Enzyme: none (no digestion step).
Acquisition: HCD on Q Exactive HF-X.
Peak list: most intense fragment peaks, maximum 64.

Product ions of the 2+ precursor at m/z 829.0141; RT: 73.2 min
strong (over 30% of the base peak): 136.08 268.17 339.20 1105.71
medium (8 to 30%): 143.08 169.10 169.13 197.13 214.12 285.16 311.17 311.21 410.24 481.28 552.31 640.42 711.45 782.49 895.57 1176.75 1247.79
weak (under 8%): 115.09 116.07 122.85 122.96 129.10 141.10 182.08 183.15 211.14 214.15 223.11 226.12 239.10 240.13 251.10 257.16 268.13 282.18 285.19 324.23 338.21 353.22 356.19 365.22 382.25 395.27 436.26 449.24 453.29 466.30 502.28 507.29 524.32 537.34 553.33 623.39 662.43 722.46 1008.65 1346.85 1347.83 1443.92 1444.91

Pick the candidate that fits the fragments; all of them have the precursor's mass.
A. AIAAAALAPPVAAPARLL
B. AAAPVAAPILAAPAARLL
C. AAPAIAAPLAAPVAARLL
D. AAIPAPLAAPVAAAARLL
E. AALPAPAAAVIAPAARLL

Option: B; peptide: AAAPVAAPILAAPAARLL. Matched b and y fragment ions: 2 for A, 16 for B, 4 for C, 2 for D and 4 for E.

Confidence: 0.99
Ions assigned: 640.42 y6, 711.45 y7, 782.49 y8, 895.57 y9, 1008.65 y10, 1105.71 y11, 1176.75 y12, 1247.79 y13, 1346.85 y14, 722.46 y15(2+), 143.08 b2, 214.12 b3, 311.17 b4, 410.24 b5, 481.28 b6, 552.31 b7, 623.39 y6-NH3, 115.09 a2, 524.32 a7, 141.10 internal AP-CO, 169.10 internal AP, 169.13 internal PV-CO, 183.15 internal PI-CO, 197.13 internal PV, 211.14 internal PI, 240.13 internal AAP, 268.17 internal APV, 282.18 internal API, 324.23 internal PIL, 339.20 internal AAPV, 353.22 internal AAPI, 395.27 internal APIL, 436.26 internal PVAAP, 466.30 internal PILAA